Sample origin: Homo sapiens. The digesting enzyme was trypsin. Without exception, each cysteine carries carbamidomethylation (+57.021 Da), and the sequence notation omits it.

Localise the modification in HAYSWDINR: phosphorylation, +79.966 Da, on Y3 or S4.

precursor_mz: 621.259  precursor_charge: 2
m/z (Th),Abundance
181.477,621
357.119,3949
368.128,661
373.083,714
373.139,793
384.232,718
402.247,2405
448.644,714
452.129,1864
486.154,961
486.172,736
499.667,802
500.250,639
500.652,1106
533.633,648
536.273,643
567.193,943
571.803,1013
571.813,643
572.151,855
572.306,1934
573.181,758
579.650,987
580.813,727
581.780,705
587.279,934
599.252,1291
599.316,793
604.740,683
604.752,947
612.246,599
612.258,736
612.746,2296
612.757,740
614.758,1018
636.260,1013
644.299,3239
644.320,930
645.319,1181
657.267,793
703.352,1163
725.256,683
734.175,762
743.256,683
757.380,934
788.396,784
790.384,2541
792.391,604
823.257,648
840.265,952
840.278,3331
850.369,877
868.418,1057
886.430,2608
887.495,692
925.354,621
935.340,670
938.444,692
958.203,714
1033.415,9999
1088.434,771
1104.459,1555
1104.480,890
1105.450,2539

The modified site is Y3, giving HAY(+79.97)SWDINR. The observation of b3 at 452.129 and y6 at 790.384 is consistent with Y3 and inconsistent with S4.

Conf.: 99%
Annotated peaks:
  402.25 y3
  452.13 b3
  500.25 y4-17
  612.26 prec-18(2+)
  612.75 prec-17(2+)
  612.76 prec-18(2+) 13C
  703.35 y5
  725.26 b5
  790.38 y6
  840.27 b6
  935.34 b7-18
  1033.42 y7
  1104.46 y8